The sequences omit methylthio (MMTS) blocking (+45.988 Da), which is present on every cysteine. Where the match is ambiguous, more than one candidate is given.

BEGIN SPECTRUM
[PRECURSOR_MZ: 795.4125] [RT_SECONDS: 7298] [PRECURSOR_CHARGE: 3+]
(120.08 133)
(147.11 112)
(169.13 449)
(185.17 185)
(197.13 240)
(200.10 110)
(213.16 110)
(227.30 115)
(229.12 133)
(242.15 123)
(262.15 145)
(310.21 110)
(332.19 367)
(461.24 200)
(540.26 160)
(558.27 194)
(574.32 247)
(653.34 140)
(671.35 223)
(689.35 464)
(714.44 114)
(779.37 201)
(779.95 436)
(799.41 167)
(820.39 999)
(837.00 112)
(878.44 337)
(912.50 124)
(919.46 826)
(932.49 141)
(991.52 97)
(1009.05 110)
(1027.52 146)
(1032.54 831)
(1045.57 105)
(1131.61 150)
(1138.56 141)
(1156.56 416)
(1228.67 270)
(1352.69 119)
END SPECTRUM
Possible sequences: {"AAGATWIQLDEPVLVMDLEGQK": "almost certain, 99%"}
Mods: none
Calculated mass: 2383.2093 Da
Explained intensity: 79%
Backbone bonds with an ion: 16 of 21
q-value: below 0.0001
Order not shown by the fragments: A1-G3, A4-W6, G20-Q21
Fragment annotation: y1 = 147.11; internal PV-28 = 169.13; internal VL-28 = 185.17; internal PV = 197.13; b3 = 200.10; internal VL = 213.16; internal LD = 229.12; internal IQ = 242.15; internal PVL = 310.21; y3 = 332.19; y4 = 461.24; b6-18 = 540.26; b6 = 558.27; y5 = 574.32; b7-18 = 653.34; b7 = 671.35; y6 = 689.35; b8 = 799.41; y7 = 820.39; b9 = 912.50; y8 = 919.46; b10 = 1027.52; y9 = 1032.54; y10 = 1131.61; b11-18 = 1138.56; b11 = 1156.56; y11 = 1228.67; b13 = 1352.69

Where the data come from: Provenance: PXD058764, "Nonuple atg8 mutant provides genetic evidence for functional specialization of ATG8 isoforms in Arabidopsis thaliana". Derived from Arabidopsis thaliana. Recorded for this sample: strain: Col-0; material: seedlings, 7-day-old; extract: streptavidin pull-down of biotinylated proteins, on-bead trypsin digest. Digestion of the proteins employed trypsin. Spectra were recorded on Orbitrap Exploris 480 using HCD fragmentation.